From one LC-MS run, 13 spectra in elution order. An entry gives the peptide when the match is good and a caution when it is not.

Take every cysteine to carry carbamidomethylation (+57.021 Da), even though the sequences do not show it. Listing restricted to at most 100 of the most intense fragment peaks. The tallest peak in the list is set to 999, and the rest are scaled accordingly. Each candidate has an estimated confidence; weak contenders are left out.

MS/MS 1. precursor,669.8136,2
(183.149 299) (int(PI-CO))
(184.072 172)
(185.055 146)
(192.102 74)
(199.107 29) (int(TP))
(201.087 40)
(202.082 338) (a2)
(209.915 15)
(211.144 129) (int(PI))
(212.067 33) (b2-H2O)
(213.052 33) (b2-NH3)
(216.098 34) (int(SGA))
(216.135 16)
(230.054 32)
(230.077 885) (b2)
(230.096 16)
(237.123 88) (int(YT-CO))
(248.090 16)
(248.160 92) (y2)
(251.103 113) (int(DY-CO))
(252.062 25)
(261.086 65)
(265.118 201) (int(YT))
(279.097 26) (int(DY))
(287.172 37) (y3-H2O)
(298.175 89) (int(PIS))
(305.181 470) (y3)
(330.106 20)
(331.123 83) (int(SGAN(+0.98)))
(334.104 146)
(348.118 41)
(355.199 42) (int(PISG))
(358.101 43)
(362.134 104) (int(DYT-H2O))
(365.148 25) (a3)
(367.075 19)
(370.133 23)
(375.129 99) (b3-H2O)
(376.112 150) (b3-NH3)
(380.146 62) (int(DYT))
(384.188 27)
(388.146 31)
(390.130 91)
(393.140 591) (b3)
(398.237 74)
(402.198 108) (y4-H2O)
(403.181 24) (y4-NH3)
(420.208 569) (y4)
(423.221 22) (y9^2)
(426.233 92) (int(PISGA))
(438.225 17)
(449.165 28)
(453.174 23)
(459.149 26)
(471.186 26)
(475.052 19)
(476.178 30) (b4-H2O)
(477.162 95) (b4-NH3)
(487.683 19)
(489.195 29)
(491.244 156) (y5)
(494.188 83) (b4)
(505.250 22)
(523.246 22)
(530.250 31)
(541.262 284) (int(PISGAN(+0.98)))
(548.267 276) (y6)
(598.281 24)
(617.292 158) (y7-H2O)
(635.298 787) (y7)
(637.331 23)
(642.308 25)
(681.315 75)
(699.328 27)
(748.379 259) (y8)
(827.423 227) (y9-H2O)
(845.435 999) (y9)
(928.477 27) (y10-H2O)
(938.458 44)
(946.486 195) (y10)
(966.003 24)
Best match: NDYTPISGAN(+0.98)GTK, firm, 99%
PTMs: deamidation on N10 | Intensity explained: 84% | Cleavages seen: 10 of 12 | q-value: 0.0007 | Observed mass: 1337.613 Da

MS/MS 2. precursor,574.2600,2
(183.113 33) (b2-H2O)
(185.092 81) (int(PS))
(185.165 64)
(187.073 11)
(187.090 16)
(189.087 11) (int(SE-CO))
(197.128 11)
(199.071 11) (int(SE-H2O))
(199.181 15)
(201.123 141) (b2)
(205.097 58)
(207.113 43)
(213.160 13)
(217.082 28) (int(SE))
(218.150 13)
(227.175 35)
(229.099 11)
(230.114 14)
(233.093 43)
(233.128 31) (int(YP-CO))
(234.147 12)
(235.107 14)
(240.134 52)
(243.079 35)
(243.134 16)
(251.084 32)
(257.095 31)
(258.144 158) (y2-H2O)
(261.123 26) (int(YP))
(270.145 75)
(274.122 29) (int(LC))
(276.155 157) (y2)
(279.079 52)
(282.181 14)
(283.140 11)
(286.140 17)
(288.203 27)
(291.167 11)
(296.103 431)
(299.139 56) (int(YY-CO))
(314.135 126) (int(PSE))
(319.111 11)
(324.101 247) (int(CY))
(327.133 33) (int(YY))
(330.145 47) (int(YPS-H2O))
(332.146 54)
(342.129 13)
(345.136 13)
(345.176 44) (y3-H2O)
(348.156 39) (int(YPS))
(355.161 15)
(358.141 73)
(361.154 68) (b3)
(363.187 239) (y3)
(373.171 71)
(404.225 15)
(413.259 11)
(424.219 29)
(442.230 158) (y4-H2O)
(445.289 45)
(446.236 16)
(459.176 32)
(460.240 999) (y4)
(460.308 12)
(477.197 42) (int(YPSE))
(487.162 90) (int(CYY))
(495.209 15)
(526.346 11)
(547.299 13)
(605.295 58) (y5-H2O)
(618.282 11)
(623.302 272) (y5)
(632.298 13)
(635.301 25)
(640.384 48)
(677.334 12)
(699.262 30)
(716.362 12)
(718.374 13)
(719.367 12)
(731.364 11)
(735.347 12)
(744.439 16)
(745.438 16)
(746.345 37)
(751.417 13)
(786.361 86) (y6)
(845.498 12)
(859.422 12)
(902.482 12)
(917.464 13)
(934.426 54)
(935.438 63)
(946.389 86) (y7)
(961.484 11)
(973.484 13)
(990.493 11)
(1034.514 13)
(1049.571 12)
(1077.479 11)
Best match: SLCYYPSEK with an M+1 precursor, firm, 99%
PTMs: only the fixed ones | Intensity explained: 61% | Cleavages seen: 6 of 8 | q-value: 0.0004 | Observed mass: 1146.505 Da (M+1 peak)

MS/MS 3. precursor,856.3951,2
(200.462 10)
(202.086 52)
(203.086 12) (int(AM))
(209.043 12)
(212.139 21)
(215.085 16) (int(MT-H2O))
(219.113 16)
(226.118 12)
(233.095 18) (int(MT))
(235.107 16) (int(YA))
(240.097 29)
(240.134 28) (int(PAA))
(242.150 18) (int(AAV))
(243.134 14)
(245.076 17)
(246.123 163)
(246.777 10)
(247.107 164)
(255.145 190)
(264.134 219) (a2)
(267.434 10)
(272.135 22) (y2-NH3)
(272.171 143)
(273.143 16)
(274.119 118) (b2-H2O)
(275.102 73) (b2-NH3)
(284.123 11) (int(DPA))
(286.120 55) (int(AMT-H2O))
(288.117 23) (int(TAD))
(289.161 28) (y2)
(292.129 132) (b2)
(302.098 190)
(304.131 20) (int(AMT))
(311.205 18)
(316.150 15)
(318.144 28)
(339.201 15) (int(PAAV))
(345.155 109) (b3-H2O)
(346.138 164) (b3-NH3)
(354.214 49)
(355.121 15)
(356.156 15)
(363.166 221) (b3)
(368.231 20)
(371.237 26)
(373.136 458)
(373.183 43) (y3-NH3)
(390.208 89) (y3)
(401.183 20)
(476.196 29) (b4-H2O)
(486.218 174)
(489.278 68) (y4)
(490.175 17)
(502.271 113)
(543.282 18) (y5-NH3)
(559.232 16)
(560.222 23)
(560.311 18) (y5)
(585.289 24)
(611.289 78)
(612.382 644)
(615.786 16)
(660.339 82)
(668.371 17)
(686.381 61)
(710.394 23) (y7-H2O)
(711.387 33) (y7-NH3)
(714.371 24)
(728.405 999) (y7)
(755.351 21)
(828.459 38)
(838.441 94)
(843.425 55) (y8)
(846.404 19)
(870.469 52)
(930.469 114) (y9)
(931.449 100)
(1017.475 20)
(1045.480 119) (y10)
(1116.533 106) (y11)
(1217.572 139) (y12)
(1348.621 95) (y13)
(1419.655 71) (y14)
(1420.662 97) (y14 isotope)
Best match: QYAMTADSDPAAVTNR with an M+1 precursor, firm, 99%
PTMs: none | Intensity explained: 50% | Cleavages seen: 12 of 15 | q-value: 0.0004 | Observed mass: 1710.776 Da (M+1 peak)

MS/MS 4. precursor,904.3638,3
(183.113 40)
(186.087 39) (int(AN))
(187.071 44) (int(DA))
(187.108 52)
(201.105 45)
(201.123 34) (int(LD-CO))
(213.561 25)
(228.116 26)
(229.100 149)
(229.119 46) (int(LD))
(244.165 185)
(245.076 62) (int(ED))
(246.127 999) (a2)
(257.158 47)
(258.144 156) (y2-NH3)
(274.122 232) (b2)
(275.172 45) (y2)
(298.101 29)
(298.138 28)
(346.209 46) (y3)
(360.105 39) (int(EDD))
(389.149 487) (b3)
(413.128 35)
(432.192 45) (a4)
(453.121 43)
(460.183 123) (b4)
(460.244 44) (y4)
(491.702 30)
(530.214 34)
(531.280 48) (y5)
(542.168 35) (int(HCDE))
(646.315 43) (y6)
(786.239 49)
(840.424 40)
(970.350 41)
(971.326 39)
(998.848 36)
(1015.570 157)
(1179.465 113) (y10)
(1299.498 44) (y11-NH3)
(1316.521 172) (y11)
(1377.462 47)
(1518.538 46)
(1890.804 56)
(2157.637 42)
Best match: CLDAVEDDEYAIHCDEEDANAQK with an M+1 precursor, good, 90%
PTMs: only the fixed ones | Intensity explained: 69% | Cleavages seen: 10 of 22 | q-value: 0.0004 | Observed mass: 2710.070 Da (M+1 peak)

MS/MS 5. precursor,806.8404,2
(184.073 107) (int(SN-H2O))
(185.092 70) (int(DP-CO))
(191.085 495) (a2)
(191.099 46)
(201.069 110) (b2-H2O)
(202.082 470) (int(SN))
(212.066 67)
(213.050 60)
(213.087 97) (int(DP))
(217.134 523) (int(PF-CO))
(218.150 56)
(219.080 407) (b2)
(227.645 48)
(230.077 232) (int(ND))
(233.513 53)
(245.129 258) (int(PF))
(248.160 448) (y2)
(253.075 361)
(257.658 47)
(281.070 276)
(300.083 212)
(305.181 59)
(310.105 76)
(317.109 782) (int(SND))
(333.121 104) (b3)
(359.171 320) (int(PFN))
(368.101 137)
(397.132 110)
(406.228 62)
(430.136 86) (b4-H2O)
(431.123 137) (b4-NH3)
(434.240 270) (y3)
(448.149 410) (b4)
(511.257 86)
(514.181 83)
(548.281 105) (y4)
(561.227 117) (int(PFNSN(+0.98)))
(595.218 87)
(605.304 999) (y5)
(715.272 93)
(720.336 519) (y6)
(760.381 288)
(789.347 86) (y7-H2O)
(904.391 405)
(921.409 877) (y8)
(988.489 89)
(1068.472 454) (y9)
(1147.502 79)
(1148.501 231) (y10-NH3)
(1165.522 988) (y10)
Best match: MSNDPFNSN(+0.98)GNWTK, firm, 98%
PTMs: deamidation on N9 | Intensity explained: 77% | Cleavages seen: 10 of 13 | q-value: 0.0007 | Observed mass: 1611.666 Da

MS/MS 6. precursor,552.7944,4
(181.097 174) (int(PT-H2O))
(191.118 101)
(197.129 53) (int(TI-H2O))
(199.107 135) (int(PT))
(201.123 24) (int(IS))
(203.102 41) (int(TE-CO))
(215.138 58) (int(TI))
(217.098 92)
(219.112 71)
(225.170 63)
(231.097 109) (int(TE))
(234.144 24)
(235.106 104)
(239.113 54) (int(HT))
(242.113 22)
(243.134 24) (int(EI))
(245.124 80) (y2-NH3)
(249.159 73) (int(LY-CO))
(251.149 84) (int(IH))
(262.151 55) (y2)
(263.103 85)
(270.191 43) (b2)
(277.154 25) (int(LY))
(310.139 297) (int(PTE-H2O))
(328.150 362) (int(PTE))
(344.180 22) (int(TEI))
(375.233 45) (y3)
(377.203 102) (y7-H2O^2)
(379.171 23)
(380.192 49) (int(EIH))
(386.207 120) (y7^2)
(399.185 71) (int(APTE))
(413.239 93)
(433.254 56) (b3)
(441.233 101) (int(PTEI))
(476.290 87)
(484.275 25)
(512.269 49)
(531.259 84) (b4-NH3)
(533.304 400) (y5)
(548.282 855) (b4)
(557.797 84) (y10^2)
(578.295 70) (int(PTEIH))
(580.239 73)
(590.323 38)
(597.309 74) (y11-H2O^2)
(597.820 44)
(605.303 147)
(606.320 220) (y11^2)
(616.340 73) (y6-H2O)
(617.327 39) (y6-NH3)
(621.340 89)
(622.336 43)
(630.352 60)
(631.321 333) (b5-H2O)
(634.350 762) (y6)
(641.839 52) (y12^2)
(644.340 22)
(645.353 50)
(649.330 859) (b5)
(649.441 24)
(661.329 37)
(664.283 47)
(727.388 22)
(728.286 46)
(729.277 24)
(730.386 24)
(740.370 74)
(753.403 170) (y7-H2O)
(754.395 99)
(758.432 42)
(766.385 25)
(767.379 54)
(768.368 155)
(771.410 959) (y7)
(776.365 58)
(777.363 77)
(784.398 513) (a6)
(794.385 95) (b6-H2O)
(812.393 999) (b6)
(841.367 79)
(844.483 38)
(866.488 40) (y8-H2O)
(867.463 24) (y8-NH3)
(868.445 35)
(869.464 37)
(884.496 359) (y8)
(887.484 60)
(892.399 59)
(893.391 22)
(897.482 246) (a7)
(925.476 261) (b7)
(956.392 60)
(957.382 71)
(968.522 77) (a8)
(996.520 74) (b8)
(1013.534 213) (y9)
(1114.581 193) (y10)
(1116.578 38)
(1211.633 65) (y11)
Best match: RLYDTYLAPTEIHTGTISR with an M+1 precursor, firm, 99%
PTMs: none | Intensity explained: 79% | Cleavages seen: 15 of 18 | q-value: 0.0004 | Observed mass: 2207.148 Da (M+1 peak)

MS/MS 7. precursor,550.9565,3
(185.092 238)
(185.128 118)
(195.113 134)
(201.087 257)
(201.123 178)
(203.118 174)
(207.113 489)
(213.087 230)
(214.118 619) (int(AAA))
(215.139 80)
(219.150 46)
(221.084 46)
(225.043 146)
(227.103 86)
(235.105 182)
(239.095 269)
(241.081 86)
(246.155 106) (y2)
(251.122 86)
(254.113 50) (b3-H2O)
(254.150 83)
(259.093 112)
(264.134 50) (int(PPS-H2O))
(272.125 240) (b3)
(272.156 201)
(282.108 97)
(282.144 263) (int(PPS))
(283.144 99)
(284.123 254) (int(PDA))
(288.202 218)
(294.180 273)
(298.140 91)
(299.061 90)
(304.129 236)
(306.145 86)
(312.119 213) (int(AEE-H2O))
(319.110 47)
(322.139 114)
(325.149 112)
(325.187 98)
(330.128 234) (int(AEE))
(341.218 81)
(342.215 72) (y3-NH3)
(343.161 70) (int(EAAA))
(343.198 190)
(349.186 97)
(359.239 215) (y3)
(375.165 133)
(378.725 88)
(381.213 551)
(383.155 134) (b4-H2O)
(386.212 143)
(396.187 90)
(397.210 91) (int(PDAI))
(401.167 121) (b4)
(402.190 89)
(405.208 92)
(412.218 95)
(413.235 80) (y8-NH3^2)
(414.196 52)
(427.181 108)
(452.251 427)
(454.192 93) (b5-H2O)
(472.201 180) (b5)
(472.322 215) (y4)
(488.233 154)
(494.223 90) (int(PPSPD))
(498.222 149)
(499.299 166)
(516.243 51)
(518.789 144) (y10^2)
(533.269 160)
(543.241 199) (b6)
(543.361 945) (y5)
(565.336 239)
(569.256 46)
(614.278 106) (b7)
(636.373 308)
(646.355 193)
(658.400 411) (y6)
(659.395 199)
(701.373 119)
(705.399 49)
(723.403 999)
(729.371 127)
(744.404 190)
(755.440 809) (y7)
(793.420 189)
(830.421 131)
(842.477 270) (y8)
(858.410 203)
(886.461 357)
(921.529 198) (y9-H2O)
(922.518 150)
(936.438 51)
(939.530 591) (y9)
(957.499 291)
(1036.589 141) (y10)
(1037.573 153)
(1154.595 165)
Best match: AAEEAAAPPSPDAILAR with an M+1 precursor, firm, 99%
PTMs: none | Intensity explained: 38% | Cleavages seen: 13 of 16 | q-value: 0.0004 | Observed mass: 1649.848 Da (M+1 peak)

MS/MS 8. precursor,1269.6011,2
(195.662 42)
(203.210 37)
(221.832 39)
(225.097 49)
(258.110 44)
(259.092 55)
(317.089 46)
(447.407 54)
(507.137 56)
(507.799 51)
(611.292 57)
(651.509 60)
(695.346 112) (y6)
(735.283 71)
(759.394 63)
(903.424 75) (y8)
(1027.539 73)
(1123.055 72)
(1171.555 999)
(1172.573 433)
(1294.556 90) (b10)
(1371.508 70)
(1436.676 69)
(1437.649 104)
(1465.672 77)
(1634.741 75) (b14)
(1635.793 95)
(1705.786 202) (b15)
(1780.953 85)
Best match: VWDYDRGECIAVGLAHSCSITK with an M+1 precursor, tentative, 60%
Observed mass: 2537.188 Da (M+1 peak)

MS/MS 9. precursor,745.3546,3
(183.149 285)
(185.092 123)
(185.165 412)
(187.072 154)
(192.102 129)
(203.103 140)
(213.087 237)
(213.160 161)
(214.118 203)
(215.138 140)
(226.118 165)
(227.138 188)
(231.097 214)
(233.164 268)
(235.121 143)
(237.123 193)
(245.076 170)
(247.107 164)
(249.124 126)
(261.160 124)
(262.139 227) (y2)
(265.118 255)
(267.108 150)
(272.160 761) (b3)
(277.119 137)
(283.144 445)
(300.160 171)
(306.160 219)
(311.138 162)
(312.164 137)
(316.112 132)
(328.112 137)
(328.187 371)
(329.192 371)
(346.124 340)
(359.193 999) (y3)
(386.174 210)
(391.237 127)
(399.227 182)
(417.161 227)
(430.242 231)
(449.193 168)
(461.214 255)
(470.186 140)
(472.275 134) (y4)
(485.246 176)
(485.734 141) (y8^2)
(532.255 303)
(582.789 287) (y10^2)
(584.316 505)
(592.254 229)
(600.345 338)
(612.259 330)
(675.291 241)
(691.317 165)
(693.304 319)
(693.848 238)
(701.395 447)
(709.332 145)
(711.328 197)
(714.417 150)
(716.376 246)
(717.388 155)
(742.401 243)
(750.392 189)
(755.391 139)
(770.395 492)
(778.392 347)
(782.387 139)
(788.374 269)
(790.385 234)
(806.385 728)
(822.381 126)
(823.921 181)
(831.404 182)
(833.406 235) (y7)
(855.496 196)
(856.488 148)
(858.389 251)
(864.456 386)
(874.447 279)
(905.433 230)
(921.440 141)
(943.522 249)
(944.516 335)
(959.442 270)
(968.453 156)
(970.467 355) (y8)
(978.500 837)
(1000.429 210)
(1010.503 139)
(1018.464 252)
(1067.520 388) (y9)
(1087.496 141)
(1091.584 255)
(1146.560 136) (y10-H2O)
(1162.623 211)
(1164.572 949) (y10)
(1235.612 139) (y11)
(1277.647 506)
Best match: TGLFYTEDAAPPHEMTLPDK with an M+1 precursor, firm, 99%
PTMs: none | Intensity explained: 18% | Cleavages seen: 9 of 19 | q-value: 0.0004 | Observed mass: 2233.042 Da (M+1 peak)

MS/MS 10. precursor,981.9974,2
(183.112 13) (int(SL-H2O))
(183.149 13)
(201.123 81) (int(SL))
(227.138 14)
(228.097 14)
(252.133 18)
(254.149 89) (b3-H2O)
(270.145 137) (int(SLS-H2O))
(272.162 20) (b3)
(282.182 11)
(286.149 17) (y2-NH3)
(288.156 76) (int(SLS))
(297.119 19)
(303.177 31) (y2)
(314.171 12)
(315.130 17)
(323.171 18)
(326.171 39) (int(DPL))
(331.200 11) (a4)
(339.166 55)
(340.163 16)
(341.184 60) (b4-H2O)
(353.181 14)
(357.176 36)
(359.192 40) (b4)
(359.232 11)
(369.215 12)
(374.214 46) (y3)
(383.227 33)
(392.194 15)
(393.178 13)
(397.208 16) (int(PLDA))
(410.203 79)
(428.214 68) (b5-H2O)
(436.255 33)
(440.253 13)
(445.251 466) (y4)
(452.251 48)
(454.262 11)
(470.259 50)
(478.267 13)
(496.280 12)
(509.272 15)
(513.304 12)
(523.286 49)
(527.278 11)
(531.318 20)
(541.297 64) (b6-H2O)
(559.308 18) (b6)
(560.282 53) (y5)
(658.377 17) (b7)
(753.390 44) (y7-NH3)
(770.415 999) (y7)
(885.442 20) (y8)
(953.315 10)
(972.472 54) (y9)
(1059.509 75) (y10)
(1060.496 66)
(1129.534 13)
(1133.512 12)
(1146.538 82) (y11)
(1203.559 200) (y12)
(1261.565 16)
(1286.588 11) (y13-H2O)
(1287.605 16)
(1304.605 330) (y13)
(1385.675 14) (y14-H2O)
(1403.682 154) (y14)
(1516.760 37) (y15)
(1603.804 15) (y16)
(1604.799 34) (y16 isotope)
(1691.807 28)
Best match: ASLSSLVTGSSSDPLDAAQR with an M+1 precursor, firm, 99%
PTMs: none | Intensity explained: 80% | Cleavages seen: 15 of 19 | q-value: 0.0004 | Observed mass: 1961.980 Da (M+1 peak)

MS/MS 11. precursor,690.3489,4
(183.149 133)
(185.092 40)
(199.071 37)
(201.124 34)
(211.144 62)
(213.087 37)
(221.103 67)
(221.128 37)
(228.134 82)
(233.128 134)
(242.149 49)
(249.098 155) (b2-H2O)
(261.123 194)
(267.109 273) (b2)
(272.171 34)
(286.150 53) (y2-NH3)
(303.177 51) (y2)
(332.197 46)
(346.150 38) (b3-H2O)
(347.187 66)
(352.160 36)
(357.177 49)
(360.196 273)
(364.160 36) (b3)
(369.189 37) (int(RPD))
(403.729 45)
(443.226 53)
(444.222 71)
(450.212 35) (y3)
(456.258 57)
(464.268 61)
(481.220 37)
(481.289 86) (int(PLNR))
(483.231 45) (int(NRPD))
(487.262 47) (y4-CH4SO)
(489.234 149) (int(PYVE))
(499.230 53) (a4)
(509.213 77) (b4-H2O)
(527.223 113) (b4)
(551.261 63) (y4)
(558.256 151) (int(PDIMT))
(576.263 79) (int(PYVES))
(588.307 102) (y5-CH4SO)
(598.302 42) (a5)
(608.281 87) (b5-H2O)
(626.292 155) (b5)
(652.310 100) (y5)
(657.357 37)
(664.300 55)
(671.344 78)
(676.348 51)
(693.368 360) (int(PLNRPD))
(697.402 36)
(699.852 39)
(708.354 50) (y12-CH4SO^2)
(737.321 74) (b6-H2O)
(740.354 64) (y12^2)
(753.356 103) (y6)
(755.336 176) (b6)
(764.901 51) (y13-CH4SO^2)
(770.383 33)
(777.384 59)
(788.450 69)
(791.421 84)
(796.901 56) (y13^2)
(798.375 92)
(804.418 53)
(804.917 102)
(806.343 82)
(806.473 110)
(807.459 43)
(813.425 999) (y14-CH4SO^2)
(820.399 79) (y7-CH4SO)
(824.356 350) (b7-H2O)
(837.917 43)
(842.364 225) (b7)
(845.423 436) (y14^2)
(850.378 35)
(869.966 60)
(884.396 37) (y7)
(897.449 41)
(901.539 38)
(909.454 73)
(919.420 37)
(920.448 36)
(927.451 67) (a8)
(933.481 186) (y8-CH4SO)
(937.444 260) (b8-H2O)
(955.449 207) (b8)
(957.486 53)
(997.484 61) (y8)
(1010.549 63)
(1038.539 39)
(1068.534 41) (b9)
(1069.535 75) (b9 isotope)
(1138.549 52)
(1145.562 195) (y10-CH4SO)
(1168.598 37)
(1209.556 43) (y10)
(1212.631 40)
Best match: EHPYVESLLPLNRPDIMTTTM(+15.99)QR with an M+1 precursor, firm, 99%
PTMs: oxidation on M21 | Intensity explained: 65% | Cleavages seen: 18 of 22 | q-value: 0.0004 | Observed mass: 2757.366 Da (M+1 peak)

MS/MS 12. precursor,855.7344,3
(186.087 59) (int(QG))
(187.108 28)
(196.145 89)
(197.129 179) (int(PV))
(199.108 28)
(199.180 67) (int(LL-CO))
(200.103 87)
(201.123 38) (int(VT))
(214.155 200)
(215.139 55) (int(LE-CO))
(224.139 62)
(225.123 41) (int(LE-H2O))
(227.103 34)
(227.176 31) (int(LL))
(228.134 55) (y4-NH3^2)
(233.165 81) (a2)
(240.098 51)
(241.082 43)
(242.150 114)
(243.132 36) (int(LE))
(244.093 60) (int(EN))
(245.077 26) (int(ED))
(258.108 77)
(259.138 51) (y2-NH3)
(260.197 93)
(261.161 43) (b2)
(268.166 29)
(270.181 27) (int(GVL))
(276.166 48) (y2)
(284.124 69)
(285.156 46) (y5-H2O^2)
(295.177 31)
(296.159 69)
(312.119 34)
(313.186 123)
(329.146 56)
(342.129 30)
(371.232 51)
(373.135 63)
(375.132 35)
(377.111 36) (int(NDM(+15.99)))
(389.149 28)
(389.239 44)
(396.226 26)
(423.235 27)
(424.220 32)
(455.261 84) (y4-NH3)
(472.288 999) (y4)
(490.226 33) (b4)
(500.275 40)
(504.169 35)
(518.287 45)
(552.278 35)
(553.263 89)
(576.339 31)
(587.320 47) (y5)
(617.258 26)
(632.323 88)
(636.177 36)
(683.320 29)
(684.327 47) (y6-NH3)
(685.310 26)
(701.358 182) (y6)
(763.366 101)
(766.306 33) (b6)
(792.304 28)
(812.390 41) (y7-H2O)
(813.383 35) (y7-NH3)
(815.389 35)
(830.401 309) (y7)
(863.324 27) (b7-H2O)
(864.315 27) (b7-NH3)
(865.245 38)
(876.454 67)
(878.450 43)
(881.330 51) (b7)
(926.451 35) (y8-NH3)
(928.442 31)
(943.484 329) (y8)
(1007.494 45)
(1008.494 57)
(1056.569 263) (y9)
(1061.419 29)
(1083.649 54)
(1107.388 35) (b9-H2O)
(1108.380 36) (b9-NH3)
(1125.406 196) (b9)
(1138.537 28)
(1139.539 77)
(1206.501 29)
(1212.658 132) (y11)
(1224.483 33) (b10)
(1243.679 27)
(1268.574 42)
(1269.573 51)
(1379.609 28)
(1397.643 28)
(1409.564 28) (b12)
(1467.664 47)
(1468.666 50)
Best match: FLNDM(+15.99)EDEDVQGVLLENDPVTR with an M+1 precursor, firm, 99%
PTMs: oxidation on M5 | Intensity explained: 56% | Cleavages seen: 15 of 21 | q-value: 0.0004 | Observed mass: 2564.181 Da (M+1 peak)

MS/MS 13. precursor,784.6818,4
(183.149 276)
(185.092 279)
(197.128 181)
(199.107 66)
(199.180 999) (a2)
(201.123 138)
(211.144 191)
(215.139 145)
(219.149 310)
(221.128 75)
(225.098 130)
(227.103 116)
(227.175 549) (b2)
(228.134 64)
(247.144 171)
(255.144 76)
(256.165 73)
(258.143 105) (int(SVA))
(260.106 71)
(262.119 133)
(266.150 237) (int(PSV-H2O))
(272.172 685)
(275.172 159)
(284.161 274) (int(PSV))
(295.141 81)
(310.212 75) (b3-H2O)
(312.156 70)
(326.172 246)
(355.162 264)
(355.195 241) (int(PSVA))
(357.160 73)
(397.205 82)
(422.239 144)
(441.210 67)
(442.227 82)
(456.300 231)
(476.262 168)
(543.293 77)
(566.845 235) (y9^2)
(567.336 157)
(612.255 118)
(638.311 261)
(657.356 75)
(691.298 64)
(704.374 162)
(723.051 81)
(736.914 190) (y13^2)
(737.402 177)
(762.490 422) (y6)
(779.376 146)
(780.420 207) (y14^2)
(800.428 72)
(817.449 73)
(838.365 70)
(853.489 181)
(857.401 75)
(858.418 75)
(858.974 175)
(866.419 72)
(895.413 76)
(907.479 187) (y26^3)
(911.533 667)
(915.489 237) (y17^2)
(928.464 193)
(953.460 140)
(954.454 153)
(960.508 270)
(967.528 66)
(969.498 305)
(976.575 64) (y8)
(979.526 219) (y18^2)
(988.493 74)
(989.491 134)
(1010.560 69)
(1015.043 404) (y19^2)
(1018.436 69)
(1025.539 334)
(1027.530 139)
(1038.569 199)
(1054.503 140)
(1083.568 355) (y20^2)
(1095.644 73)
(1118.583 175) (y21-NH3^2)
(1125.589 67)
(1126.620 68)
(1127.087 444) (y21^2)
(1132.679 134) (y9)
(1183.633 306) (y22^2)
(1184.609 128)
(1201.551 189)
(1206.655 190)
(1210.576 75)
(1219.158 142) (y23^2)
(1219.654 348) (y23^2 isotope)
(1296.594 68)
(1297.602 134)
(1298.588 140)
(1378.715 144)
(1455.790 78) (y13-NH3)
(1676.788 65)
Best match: ILTSPSVALSHAQNGVSPGADRVDLLFTIR with an M+1 precursor, good, 90%
PTMs: none | Intensity explained: 37% | Cleavages seen: 14 of 29 | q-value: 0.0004 | Observed mass: 3134.698 Da (M+1 peak)

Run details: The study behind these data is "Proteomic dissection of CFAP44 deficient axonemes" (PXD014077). Taxon: Leishmania mexicana MHOM/GT/2001/U1103. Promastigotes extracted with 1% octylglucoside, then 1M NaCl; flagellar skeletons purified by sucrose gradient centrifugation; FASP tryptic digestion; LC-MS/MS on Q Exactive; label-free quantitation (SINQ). Sample conditions: strain: MHOM/GT/2001/U1103 Cas9 T7; material: flagellar skeletons (axonemes) of promastigotes; genotype: parental (Cas9 T7); extract: detergent- and salt-insoluble flagellar skeleton fraction. For digestion, trypsin was used. Which instrument and fragmentation? Q Exactive and HCD.